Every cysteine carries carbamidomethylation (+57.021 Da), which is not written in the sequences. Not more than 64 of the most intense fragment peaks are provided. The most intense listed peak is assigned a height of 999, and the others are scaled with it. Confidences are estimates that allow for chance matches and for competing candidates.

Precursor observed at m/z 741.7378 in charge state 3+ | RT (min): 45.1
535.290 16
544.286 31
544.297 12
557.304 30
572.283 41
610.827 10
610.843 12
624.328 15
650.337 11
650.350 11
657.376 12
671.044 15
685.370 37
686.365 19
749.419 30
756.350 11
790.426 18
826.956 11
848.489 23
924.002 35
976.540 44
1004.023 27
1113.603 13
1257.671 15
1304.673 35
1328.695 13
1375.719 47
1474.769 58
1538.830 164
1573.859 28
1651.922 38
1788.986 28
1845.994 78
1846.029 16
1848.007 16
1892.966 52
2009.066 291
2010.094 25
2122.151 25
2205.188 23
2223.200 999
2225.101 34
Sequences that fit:
1) TLYGHIPLASGHGAVVGFDLAK	0.99
PTMs: none; Elemental formula: C103H159N27O28; Backbone bonds with an ion: 15 of 21; Observed mass: 2222.192 Da
Marked peaks:
650.350,y6
749.419,y7
848.489,y8
976.540,y10
1113.603,y11
557.304,y11++
1257.671,y13
1328.695,y14
1538.830,y16
1651.922,y17
1788.986,y18
1845.994,y19
2009.066,y20
2122.151,y21
572.283,b5
685.370,b6
624.328,b12++
1304.673,b13
1375.719,b14
1474.769,b15
1573.859,b16
1892.966,b19
544.286,a5
657.376,a6
2223.200,prec

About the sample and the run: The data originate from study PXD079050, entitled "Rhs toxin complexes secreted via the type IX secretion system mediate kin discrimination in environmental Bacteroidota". Sample species: Chryseobacterium nematophagum. Experimental condition: material: culture supernatant (secreted proteins); genotype: wild type; time: overnight culture; extract: TCA precipitation. The peptides come from proteins digested with trypsin. MS used: timsTOF HT.